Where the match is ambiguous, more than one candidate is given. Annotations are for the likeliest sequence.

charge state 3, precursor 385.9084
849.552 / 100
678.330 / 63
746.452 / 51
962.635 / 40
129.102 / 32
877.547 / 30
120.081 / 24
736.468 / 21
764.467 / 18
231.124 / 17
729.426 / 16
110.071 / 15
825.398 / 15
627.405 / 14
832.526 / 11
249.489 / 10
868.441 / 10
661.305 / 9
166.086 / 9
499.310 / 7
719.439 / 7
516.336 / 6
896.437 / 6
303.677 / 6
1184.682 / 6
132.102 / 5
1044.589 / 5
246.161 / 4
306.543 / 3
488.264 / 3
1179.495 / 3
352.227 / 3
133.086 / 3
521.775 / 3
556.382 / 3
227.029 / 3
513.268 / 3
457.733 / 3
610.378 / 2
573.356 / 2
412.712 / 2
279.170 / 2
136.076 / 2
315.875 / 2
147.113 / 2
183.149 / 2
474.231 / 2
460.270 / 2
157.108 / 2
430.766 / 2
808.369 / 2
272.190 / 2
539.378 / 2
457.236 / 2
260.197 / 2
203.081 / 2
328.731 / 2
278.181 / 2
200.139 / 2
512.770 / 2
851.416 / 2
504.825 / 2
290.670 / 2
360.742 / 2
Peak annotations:
immonium H: 110.071
immonium F: 120.081
b2^2: 157.108
y1: 166.086
y2: 279.170
b7-17^2: 430.766
b4: 499.310
b5-17: 610.378
b5: 627.405
a6: 736.468
b6-18: 746.452
b6: 764.467
a7: 849.552
b7: 877.547
Best hit: RRSVKHILF
P(correct): 99%
Modifications: none; Chemical formula: C53H90N18O11; Theoretical neutral mass: 1154.7036 Da; Share of listed intensity explained: 47%; Cleavages seen: 6 of 8; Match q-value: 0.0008; From protein: Tyrosine-protein phosphatase non-receptor type 7 (PTPN7, P35236); Observed mass: 1154.703 Da

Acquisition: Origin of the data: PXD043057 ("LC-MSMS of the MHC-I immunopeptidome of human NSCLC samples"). Sample species: Homo sapiens. Sample conditions: material: lung tumor tissue; clinical group: non-small cell lung carcinoma; extract: MHC class I immunoprecipitation (W6/32), eluted peptides. These are peptides measured without any protease digest. The mass spectrometer was orbitrap.